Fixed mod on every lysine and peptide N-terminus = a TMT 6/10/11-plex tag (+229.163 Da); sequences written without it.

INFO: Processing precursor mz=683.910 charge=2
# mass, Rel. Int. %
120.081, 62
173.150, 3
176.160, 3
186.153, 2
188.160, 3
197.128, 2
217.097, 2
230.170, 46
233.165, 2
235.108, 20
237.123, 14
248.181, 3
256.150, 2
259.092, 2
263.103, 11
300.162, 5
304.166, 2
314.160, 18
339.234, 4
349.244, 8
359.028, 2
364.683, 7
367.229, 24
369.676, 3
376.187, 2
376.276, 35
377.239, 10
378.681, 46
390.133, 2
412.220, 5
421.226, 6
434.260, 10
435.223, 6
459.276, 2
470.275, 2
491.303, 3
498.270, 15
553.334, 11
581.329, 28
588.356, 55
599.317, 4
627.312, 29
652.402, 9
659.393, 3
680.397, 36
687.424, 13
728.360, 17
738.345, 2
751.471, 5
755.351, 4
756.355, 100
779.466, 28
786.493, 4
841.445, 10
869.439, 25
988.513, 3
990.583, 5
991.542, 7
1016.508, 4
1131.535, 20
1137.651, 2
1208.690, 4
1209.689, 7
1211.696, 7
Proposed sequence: FGFVVPDK
Confidence: firm, 99%
Mods: only the fixed ones
Elemental formula: C61[13C]8H105N11[15N]2O15
Calculated monoisotopic mass: 1365.8062 Da
Bond coverage: 7 of 7
Protein match: LD31448p (Dmel\CG8149, Q9VHC8)
Species: Drosophila melanogaster
Precursor neutral mass: 1365.805 Da
Fragment matches: 120.081 is Imm-F, 588.356 is y3, 230.170 is cleaved tag, 680.397 is b4, 376.276 is y1, 779.466 is b5, 581.329 is b3, 687.424 is y4, 553.334 is a3, 434.260 is b2, 377.239 is b1, 652.402 is a4, 349.244 is a1, 991.542 is b7, 990.583 is y7, 751.471 is a5, 786.493 is y5, 491.303 is y2, 304.166 is internal GFV

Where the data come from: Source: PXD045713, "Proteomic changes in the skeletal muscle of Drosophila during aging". Species sampled: Drosophila melanogaster. The sample: run type: fraction series; strain: w1118; material: thorax (skeletal muscle), male; mixed conditions: age 1 week and 8 weeks; fraction: 13. The digestion used trypsin. The instrument in this experiment was Orbitrap Fusion; ions were fragmented by HCD.